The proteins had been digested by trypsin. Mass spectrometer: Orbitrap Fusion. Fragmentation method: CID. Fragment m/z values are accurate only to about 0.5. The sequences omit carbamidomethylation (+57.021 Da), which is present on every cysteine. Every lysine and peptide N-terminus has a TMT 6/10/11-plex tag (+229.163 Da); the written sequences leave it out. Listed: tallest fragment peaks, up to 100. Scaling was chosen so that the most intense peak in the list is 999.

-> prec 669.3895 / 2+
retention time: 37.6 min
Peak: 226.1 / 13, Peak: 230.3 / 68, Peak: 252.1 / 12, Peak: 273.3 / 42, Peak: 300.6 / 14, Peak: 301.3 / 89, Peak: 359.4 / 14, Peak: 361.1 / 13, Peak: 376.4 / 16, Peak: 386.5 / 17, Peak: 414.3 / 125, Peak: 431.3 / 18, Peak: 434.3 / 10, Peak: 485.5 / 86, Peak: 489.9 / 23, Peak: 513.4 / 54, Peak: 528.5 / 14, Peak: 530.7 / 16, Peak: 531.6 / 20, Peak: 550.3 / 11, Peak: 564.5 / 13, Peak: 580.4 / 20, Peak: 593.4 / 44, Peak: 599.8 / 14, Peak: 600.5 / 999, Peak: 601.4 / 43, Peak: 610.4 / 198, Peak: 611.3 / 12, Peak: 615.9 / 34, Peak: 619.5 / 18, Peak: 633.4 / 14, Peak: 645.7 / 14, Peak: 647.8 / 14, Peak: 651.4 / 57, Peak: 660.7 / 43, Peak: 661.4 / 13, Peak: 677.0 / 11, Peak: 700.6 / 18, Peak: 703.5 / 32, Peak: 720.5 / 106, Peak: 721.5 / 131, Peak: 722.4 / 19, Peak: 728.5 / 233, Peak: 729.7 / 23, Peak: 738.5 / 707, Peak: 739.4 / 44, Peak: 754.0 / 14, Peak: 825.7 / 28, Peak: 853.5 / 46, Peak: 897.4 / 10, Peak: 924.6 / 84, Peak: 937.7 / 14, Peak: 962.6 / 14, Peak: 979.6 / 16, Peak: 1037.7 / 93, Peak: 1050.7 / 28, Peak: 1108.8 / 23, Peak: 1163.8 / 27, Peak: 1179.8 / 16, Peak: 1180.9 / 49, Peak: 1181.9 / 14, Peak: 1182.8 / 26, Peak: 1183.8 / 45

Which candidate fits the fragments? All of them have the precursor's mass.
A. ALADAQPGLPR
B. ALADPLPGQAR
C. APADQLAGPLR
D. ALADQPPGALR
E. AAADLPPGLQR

D; ALADQPPGALR.

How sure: 0.99
Ions assigned: 273.3 [a(1)]; 301.3 [b(1)]; 414.3 [b(2)]; 485.5 [b(3)]; 513.4 [y(5)]; 593.4 [y(6)-NH3]; 600.5 [b(4)]; 601.4 [b(4) iso1]; 610.4 [y(6)]; 611.3 [y(6) iso1]; 660.7 [precursor-H2O^2]; 720.5 [y(7)-H2O]; 721.5 [y(7)-NH3]; 722.4 [y(7)-NH3 iso1]; 728.5 [b(5)]; 729.7 [b(5) iso1]; 738.5 [y(7)]; 739.4 [y(7) iso1]; 825.7 [b(6)]; 853.5 [y(8)]; 924.6 [y(9)]; 1037.7 [y(10)]; 1050.7 [b(9)]; 1163.8 [b(10)]